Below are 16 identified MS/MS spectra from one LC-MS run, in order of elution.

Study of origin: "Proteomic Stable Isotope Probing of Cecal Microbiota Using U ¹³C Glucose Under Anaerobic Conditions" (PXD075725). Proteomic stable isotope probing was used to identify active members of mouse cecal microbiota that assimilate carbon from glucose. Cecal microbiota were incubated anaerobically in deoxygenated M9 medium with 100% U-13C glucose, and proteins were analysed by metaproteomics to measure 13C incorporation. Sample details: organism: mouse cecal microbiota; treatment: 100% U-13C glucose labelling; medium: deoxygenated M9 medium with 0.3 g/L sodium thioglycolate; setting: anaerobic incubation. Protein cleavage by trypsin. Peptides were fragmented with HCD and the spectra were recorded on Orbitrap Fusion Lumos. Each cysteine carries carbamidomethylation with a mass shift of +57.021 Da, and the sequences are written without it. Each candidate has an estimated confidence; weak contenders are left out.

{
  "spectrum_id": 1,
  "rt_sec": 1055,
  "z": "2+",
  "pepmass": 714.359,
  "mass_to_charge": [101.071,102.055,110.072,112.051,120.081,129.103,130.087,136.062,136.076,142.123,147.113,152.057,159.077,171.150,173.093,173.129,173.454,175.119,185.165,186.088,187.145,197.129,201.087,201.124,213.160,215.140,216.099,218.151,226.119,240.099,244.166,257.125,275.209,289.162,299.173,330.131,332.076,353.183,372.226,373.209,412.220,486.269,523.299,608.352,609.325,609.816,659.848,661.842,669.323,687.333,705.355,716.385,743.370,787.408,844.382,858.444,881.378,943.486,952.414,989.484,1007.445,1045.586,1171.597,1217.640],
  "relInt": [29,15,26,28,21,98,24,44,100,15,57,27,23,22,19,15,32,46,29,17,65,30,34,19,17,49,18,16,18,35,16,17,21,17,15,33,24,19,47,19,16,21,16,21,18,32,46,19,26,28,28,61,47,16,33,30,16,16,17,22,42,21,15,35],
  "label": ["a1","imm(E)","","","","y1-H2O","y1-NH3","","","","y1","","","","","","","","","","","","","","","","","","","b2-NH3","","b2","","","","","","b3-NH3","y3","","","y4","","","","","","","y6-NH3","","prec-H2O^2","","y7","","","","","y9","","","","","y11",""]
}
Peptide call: QQLDSIGEANPQK
Confidence: 0.99

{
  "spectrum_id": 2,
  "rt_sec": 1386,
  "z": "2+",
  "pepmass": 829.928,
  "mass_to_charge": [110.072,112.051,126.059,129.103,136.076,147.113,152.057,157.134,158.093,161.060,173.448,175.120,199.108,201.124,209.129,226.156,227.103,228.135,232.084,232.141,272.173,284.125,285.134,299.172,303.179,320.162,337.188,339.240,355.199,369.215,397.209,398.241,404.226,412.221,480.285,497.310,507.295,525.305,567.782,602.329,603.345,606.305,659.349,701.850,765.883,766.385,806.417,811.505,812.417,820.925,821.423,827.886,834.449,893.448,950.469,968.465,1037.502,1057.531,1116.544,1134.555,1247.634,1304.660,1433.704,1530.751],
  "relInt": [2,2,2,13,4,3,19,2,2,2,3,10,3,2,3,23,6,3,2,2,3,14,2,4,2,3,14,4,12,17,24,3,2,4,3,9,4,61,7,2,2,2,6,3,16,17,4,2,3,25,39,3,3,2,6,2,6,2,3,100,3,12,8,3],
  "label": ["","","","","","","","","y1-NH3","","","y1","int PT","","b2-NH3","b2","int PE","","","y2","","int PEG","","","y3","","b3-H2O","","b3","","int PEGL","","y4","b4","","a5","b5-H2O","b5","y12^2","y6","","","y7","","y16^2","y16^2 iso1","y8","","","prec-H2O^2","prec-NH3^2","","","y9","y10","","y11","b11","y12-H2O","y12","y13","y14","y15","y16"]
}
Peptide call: KPEGLPSGSFGPTTAGR
Confidence: 0.99

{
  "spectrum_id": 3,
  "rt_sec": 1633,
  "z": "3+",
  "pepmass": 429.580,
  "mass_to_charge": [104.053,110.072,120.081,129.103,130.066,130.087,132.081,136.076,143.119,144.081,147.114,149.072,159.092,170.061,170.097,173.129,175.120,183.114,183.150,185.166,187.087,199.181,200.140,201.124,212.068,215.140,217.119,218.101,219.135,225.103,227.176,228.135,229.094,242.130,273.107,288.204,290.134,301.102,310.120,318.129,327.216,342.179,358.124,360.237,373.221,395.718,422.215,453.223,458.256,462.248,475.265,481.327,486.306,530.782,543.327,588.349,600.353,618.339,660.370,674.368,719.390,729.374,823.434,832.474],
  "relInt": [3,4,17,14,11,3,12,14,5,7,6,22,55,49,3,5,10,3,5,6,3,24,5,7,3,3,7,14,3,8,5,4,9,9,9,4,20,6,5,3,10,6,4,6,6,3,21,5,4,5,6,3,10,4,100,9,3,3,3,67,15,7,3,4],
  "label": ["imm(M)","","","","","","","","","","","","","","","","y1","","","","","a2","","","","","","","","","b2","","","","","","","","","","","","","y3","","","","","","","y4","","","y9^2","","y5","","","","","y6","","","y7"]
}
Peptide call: LINNIMLDGKR
Confidence: 0.90

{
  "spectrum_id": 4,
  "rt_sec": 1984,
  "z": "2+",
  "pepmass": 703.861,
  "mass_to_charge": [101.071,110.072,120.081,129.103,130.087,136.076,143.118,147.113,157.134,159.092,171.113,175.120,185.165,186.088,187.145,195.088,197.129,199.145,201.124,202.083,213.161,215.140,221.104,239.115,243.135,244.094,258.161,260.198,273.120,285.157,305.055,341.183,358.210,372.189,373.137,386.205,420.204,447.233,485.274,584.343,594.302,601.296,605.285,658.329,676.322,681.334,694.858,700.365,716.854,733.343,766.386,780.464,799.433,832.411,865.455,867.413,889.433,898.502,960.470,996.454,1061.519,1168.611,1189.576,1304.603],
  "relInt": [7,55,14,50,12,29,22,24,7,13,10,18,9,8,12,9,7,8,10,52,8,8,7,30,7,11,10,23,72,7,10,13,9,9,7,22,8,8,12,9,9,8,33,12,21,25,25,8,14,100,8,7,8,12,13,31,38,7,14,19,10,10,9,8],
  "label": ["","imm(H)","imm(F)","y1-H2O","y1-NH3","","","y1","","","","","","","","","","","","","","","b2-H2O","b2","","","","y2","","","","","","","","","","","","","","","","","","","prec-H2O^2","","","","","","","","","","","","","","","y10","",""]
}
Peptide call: HTTFTTELTDIK
Confidence: 0.90

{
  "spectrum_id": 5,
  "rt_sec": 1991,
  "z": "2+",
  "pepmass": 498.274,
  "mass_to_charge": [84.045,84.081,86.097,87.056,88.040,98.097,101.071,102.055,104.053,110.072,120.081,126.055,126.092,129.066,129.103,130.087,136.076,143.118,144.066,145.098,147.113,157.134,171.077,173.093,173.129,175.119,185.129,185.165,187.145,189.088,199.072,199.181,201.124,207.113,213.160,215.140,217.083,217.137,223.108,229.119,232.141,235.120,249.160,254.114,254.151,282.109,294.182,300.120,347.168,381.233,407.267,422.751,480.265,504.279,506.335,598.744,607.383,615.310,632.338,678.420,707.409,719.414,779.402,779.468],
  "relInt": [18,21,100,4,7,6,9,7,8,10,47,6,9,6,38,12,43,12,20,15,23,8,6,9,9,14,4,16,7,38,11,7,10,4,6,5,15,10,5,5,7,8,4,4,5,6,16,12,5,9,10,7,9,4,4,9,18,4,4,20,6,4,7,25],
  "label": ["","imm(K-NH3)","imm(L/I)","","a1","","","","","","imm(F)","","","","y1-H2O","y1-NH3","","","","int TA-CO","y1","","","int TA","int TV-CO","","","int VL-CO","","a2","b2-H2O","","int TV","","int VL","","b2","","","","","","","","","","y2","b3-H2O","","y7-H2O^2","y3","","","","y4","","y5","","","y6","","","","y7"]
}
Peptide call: DTTATVLFK
Confidence: 0.99

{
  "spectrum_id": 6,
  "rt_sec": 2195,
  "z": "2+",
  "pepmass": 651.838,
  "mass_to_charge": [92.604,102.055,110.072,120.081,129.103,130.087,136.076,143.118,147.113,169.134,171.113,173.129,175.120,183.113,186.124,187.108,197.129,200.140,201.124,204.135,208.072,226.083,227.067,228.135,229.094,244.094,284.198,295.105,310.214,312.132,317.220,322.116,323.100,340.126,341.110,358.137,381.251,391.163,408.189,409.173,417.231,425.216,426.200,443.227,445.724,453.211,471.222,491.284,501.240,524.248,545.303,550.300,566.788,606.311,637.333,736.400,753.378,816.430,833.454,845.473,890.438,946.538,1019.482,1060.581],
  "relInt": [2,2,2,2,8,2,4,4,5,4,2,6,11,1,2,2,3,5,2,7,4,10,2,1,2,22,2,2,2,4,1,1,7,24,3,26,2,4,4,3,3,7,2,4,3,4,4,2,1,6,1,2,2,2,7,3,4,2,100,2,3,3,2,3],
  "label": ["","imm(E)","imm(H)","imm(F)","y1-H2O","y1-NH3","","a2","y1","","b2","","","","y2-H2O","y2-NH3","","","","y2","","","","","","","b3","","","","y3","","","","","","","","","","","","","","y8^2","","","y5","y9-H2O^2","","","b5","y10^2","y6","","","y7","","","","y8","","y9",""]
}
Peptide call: GLIEHFDSSIGK
Confidence: 0.90

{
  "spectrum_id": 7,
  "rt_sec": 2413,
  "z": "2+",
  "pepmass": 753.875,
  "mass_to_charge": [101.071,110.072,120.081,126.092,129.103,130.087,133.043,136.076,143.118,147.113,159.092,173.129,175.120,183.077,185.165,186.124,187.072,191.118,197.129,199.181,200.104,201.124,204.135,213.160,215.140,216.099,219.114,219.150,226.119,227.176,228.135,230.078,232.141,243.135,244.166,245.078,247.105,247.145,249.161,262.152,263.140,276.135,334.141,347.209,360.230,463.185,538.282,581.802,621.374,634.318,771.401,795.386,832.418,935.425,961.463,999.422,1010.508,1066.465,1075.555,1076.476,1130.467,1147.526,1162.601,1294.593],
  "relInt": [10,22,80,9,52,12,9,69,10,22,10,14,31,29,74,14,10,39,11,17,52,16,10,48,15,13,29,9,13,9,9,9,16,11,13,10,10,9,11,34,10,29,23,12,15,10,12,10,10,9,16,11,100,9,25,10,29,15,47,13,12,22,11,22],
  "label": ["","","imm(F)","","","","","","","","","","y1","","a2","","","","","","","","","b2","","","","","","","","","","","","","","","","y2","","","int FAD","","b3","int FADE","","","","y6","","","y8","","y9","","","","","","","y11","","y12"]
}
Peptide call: IVFADEPTGSLDSR
Confidence: 0.99

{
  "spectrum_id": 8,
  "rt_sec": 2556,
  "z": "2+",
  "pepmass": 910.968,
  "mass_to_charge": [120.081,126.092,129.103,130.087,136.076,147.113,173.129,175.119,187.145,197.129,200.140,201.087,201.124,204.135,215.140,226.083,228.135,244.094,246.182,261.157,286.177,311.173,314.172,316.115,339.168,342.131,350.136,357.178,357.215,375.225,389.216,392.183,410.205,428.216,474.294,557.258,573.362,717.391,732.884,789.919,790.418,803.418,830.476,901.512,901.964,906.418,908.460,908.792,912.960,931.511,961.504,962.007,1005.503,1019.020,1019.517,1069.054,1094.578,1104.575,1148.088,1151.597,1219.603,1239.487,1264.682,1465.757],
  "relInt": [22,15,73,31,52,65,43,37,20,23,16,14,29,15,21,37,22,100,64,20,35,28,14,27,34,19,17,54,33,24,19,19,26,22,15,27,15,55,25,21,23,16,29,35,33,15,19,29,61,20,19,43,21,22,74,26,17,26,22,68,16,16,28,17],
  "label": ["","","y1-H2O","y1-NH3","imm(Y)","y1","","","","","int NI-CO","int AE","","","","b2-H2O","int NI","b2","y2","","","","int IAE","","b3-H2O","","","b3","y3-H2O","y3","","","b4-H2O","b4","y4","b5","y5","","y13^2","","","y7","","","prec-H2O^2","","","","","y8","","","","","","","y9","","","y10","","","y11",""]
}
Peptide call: ENIAELGYKDDVVEVK
Confidence: 0.99

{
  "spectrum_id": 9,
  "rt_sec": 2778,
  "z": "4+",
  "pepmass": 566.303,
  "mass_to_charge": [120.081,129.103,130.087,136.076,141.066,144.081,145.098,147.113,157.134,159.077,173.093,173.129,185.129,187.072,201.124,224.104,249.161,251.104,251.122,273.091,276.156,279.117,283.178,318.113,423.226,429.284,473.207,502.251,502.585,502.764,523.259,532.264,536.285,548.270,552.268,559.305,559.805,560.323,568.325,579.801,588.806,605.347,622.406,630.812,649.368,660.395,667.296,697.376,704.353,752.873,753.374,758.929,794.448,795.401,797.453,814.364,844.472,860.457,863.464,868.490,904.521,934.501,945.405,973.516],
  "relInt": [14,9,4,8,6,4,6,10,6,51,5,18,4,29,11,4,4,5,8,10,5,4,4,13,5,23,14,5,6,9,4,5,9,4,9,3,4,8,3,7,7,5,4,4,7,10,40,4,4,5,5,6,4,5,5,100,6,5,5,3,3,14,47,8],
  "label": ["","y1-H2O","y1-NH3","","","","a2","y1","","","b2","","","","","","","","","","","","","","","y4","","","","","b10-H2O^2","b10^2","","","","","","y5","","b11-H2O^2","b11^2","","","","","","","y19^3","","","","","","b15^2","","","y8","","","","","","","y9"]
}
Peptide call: ATPKDHGLENLIEGNLMPGKK
Confidence: 0.90

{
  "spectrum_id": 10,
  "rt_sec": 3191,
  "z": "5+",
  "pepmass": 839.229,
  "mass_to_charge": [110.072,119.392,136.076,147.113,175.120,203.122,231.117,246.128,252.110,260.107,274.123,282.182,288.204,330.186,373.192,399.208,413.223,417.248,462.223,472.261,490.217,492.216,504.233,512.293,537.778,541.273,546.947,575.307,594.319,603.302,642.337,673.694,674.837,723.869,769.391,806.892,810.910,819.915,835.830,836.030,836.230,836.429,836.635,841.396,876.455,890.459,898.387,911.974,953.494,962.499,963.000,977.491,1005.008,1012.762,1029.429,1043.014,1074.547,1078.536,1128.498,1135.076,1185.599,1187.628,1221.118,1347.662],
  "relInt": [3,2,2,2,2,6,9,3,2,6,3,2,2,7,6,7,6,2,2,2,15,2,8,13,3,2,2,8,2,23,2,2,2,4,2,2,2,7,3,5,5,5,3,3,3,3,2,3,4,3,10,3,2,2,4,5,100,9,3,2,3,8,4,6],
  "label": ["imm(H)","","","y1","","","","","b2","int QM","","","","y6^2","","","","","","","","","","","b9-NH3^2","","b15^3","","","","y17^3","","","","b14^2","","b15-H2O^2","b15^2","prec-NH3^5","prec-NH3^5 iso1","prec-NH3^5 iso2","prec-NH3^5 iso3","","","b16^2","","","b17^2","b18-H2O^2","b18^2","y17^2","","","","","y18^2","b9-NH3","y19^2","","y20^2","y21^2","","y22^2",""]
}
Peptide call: HNQLLMTRPAFGGNTIATIACPDNRPQMATVRPGVMQK
Confidence: 0.90
Likely also present: MVVCIPSGSTEVEIR (2+, m/z 838.92): 175.120 y1, 231.117 b2, 288.204 y2, 417.248 y3, 490.217 b4, 603.302 b5, 890.459 y8, 977.491 y9, 1187.628 y11, 1347.662 y12

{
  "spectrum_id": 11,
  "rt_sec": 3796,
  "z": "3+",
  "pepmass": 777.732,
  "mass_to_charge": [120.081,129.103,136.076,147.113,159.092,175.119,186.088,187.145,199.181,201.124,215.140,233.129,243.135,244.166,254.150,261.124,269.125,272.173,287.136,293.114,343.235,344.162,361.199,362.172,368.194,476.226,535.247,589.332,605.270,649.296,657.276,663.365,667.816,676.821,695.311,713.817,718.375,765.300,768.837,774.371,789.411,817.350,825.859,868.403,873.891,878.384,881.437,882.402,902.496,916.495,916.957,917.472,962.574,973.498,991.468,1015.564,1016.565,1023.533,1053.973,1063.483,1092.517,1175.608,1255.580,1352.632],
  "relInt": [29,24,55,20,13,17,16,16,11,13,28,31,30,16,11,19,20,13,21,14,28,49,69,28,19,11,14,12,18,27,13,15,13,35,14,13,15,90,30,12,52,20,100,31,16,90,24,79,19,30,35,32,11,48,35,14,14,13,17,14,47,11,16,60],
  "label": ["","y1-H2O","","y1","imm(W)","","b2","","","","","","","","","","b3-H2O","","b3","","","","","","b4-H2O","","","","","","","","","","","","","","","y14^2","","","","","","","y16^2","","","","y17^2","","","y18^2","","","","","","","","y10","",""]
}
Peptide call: ANTVLATIDAADGTQAEKDWIK
Confidence: 0.90
Likely also present: FNDFRVECMNLIAESGGQIK (3+, m/z 776.71): 589.332 y6, 718.375 y7, 789.411 y8, 902.496 y9

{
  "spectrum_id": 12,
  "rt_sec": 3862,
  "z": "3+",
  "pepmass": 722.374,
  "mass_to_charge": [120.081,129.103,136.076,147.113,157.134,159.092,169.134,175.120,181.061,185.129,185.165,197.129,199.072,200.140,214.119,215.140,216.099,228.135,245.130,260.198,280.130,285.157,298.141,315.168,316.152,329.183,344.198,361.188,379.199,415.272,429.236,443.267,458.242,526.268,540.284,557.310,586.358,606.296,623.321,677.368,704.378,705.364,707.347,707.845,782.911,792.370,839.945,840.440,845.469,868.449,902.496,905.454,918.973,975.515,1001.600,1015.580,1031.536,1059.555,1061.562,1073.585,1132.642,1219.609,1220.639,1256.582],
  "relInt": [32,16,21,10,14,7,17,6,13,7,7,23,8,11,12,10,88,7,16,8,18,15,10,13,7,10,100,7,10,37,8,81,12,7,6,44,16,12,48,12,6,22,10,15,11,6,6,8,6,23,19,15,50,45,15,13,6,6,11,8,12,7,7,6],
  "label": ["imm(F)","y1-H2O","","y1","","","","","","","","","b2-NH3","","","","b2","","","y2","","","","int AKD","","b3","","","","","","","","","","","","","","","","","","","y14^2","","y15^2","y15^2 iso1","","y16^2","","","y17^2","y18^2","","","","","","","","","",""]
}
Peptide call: SQITGNFTTDEAKDLANVLK
Confidence: 0.90
Likely also present: VGGAQAIAAMAFGTESIPKVDK (3+, m/z 721.05): 214.119 b3, 285.157 b4, 586.358 y5, 1073.585 y10

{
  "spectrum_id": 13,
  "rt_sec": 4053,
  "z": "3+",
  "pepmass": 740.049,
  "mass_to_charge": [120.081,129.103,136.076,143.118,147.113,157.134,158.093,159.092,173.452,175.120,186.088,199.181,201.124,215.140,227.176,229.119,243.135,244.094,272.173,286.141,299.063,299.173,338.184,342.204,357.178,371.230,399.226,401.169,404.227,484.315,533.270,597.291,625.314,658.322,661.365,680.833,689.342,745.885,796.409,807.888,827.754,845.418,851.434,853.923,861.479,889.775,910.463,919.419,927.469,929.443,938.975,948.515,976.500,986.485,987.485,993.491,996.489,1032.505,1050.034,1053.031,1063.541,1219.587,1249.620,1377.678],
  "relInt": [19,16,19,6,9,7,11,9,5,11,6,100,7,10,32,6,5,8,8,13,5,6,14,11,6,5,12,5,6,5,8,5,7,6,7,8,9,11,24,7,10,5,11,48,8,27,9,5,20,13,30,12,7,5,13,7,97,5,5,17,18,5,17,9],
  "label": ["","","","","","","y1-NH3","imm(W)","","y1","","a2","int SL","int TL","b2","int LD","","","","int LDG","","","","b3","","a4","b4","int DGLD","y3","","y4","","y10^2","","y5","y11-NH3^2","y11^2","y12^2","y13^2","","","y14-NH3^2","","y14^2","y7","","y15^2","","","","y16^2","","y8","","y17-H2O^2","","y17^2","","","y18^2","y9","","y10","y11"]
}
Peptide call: LLDGLDTLQWSDSLKETQR
Confidence: 0.99

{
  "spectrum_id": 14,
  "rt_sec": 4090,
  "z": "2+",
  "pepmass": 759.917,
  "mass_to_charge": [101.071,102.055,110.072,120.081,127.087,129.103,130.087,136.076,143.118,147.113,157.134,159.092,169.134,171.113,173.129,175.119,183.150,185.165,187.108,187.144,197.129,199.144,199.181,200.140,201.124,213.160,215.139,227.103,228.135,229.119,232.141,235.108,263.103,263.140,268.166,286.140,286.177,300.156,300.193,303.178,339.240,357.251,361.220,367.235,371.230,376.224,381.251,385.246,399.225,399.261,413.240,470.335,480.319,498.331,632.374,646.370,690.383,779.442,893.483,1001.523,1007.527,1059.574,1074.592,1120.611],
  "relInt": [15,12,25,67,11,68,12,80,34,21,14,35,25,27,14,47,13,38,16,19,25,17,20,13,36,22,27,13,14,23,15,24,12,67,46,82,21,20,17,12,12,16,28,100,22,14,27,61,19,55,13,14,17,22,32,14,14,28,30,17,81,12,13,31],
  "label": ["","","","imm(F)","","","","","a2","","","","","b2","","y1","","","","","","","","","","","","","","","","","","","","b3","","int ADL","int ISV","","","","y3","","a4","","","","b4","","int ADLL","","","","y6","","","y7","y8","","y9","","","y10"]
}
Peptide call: VADLLNNFSAISVR
Confidence: 0.99

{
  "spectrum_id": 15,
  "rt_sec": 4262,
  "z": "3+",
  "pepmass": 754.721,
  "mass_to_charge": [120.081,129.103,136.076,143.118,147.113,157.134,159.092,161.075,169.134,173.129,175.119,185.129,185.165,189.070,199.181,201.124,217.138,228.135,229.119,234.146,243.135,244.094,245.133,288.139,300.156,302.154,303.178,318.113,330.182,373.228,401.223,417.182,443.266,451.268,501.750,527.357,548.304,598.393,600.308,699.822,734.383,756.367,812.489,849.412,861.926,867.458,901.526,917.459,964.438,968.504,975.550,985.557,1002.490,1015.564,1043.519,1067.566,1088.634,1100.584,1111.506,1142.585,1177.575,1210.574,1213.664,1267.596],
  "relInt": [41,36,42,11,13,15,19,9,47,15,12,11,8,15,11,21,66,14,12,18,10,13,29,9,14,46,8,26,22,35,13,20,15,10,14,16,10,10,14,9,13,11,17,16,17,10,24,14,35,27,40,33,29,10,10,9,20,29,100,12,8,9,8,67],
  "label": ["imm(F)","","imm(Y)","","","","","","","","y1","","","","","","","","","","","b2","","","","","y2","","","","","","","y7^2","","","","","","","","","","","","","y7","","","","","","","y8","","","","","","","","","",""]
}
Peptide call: NENIDVINYTANPQLFIQR
Confidence: 0.90

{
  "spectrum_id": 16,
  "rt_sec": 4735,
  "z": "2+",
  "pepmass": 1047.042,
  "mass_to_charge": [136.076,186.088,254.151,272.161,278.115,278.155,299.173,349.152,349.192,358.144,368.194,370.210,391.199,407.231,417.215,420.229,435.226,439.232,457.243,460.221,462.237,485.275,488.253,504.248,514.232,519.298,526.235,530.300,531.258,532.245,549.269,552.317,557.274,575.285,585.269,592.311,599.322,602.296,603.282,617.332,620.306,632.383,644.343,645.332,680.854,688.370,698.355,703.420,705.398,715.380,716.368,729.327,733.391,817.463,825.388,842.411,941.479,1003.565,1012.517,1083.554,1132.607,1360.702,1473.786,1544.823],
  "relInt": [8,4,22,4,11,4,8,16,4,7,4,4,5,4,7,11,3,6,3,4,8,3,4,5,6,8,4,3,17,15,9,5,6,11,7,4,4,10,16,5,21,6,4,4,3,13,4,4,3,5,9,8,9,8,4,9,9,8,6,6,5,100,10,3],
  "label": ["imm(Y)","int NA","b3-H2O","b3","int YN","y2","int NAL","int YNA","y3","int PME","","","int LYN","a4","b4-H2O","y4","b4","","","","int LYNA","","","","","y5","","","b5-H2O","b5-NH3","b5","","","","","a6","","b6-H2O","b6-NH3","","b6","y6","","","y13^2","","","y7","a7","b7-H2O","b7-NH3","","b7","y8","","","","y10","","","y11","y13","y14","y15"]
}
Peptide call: ASLYNALPMESVNALVAAMK
Confidence: 0.99